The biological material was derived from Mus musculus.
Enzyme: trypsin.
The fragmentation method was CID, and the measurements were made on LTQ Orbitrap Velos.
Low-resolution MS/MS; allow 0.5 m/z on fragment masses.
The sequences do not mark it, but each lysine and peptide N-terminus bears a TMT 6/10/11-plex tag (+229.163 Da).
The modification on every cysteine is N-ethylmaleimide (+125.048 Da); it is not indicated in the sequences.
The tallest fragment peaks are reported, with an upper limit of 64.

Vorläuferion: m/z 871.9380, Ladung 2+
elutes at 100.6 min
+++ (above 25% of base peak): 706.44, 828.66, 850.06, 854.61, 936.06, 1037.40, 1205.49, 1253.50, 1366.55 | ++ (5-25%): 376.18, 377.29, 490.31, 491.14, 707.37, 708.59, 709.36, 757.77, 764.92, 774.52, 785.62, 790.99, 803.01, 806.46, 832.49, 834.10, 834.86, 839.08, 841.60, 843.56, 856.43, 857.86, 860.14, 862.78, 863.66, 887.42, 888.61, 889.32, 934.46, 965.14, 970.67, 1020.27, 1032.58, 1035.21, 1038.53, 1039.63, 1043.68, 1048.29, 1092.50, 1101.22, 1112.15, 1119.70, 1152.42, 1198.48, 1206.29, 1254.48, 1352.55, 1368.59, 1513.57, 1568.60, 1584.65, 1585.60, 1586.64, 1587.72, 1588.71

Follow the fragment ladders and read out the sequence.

The precursor ion at m/z 871.9380 carries charge 2+, so its neutral mass is 1741.861 Da.

y ladder (C-terminus first), start = water + proton (19.018):
y? 1037.40: +1018.38 = a gap that this step does not resolve
y? 1152.42: +115.02 = D
y? 1253.50: +101.08 = T
y? 1366.55: +113.05 = L/I
Last y ion to whole peptide (MH+): 376.32 = F with the terminal +229.16

For the b series, read from the N-terminus and start from a proton (1.007):
b1 377.29: +376.28 = F with the terminal +229.16
b2 490.31: +113.02 = L/I
b4 706.44: +216.13 = a gap consistent with D + T, or E + S
b5 934.46: +228.02 = C(+125.05)
b7 1092.50: +158.04 = a gap consistent with A + S, or G + T
b8 1205.49: +112.99 = L/I
b9 1352.55: +147.06 = F
b11 1568.60: +216.05 = a gap consistent with D + T, or E + S
From the end of the b ladder to the whole peptide (MH+, less water): 156.26 = R

Reading, N- to C-terminus: FLTDC(158.04 Da)LF(216.05 Da)R (unresolved stretches are given as masses). L stands for leucine or isoleucine, which have the same mass.

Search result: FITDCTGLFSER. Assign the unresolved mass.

TG weighs 158.069, for the gap of 158.04.
SE weighs 216.075, for the gap of 216.05.
Total: 1741.855 Da calculated, 1741.861 Da from the precursor.

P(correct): 0.99
What each peak is:
mz,ion
1037.40,y_8
1152.42,y_9
1253.50,y_10
1366.55,y_11
377.29,b_1
490.31,b_2
706.44,b_4
934.46,b_5
1092.50,b_7
1205.49,b_8
1352.55,b_9
1568.60,b_11
862.78,precursor-H2O 2+
707.37,b_4 isotope
1038.53,y_8 isotope
1254.48,y_10 isotope